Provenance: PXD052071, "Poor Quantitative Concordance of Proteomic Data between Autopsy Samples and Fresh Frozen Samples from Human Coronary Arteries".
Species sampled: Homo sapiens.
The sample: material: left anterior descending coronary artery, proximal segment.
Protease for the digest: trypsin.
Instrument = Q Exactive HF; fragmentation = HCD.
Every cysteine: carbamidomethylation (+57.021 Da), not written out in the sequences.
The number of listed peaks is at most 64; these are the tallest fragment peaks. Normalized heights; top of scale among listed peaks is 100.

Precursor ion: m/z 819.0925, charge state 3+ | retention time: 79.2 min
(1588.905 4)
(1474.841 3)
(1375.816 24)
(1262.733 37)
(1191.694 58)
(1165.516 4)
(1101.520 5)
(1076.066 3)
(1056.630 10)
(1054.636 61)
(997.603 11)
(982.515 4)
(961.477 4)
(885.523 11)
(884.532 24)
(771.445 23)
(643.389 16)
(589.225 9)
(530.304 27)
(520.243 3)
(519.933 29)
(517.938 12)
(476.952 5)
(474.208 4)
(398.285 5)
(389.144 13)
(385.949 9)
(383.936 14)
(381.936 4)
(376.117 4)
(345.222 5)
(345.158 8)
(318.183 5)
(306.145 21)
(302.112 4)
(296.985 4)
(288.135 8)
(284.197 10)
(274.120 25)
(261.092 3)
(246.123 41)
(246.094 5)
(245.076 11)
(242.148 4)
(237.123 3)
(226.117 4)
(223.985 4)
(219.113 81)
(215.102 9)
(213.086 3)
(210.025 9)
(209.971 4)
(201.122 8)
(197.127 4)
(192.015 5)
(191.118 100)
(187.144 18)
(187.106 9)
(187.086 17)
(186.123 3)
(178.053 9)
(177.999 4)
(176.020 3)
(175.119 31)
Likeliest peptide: FASWDEMNVLAHGLLQLGQGLR - 99%
Mods: none
Matched intensity: 70%
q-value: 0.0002
From protein: Angiopoietin-related protein 4 (ANGPTL4, Q9BY76)
Neutral mass: 2454.256 Da
Order taken from the database: F1-A2, D5-V9, G13-L14, G18-Q19, G20-L21
Ion assignments:
(1588.905 4) unknown
(1474.841 3) unknown
(1375.816 24) y13
(1262.733 37) y12
(1191.694 58) y11
(1165.516 4) unknown
(1101.520 5) unknown
(1076.066 3) unknown
(1056.630 10) unknown
(1054.636 61) y10
(997.603 11) unknown
(982.515 4) y18++
(961.477 4) unknown
(885.523 11) unknown
(884.532 24) y8
(771.445 23) y7
(643.389 16) y6
(589.225 9) unknown
(530.304 27) y5
(520.243 3) unknown
(519.933 29) unknown
(517.938 12) unknown
(476.952 5) unknown
(474.208 4) unknown
(398.285 5) unknown
(389.144 13) SWD internal
(385.949 9) unknown
(383.936 14) unknown
(381.936 4) unknown
(376.117 4) DEM internal
(345.222 5) y3
(345.158 8) ASW internal
(318.183 5) unknown
(306.145 21) b3
(302.112 4) WD internal
(296.985 4) unknown
(288.135 8) b3-H2O
(284.197 10) VLA internal
(274.120 25) SW internal
(261.092 3) EM internal
(246.123 41) SW-CO internal
(246.094 5) unknown
(245.076 11) DE internal
(242.148 4) LQ internal
(237.123 3) unknown
(226.117 4) unknown
(223.985 4) unknown
(219.113 81) b2
(215.102 9) unknown
(213.086 3) unknown
(210.025 9) unknown
(209.971 4) unknown
(201.122 8) unknown
(197.127 4) unknown
(192.015 5) unknown
(191.118 100) a2
(187.144 18) unknown
(187.106 9) unknown
(187.086 17) unknown
(186.123 3) unknown
(178.053 9) unknown
(177.999 4) unknown
(176.020 3) unknown
(175.119 31) y1